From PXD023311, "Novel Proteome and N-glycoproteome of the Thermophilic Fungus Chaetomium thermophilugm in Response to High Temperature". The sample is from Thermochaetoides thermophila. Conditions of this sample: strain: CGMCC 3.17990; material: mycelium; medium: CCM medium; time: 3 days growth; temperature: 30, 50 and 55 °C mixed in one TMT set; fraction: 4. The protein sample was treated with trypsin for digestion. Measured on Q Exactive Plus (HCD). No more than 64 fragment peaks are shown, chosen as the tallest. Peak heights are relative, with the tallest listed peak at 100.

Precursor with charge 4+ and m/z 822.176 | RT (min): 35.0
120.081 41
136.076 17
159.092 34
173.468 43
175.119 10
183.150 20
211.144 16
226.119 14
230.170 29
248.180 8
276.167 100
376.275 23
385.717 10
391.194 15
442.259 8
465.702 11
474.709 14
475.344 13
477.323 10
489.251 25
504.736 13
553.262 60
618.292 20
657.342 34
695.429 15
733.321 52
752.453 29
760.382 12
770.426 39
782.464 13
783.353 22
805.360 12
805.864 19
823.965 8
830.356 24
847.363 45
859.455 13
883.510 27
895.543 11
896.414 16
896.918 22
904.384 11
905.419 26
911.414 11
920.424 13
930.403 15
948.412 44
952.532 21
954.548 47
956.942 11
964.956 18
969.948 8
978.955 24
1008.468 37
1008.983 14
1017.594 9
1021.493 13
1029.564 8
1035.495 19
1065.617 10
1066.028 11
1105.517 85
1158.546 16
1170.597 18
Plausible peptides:
1. [TMT6plex]-DTPNLLAWNGGGC[Carbamidomethyl]SNYSAIIEAGGYK[TMT6plex]V | 90%
Mods: a TMT 6/10/11-plex tag on the N-terminus, carbamidomethylation on C13 and a TMT 6/10/11-plex tag on K26
Theoretical neutral mass: 3284.6542 Da
Matched intensity: 22%
Bond coverage: 9 of 26
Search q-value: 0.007
Source protein: Serine-type endopeptidase-like protein (CTHT_0008160, G0RZZ4)
Order not shown by the fragments: D1-N4, W8-I19, E21-A22, G24-Y25, K26-V27
Ion assignments: 136.076 is immonium Y | 159.092 is immonium W | 230.170 is whole tag | 475.344 is y_2 | 657.342 is b_4 | 695.429 is y_4 | 752.453 is y_5 | 770.426 is b_5 | 883.510 is b_6 | 952.532 is y_7 | 954.548 is b_7 | 1065.617 is y_8